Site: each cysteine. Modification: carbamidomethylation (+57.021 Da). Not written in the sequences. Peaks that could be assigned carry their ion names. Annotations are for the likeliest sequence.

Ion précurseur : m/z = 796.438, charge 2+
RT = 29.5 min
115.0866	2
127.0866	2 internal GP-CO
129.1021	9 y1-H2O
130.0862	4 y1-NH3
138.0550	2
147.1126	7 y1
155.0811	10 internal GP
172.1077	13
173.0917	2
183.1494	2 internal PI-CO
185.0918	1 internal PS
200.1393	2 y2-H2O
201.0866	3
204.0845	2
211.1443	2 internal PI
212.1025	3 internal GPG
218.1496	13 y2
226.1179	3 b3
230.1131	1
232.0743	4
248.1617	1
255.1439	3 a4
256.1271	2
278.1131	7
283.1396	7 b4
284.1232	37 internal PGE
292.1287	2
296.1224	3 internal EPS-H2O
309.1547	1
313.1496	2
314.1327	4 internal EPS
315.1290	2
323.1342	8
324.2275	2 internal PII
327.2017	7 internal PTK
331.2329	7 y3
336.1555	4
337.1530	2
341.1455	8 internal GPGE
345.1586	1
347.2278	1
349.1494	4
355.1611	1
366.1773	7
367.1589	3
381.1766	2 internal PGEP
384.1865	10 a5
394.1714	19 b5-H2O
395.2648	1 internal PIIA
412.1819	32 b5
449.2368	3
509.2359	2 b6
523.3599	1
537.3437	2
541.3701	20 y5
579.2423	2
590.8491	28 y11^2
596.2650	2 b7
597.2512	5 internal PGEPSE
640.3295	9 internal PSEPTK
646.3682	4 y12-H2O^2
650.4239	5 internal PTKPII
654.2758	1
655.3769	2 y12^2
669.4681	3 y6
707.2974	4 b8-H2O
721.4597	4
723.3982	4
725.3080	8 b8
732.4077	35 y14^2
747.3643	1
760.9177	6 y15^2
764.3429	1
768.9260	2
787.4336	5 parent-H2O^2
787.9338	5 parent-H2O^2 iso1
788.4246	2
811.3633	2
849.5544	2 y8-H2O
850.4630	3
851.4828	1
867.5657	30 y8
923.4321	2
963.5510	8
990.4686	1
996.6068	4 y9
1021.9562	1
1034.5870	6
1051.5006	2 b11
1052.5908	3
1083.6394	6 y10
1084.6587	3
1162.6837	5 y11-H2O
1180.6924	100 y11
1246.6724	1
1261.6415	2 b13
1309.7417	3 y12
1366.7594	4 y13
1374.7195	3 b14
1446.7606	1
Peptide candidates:
1. AGPGEPSEPTKPIIAK (confident)
Explained intensity: 79%
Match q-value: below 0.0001
Neutral mass: 1590.861 Da

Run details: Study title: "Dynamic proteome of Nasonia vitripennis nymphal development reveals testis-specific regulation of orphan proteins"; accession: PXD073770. In terms of species, the sample is from Nasonia vitripennis. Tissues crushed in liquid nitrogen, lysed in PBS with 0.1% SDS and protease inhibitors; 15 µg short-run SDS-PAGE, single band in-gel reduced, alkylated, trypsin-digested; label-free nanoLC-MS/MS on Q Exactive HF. Digestion protease: trypsin. The peptides were measured on Q Exactive HF.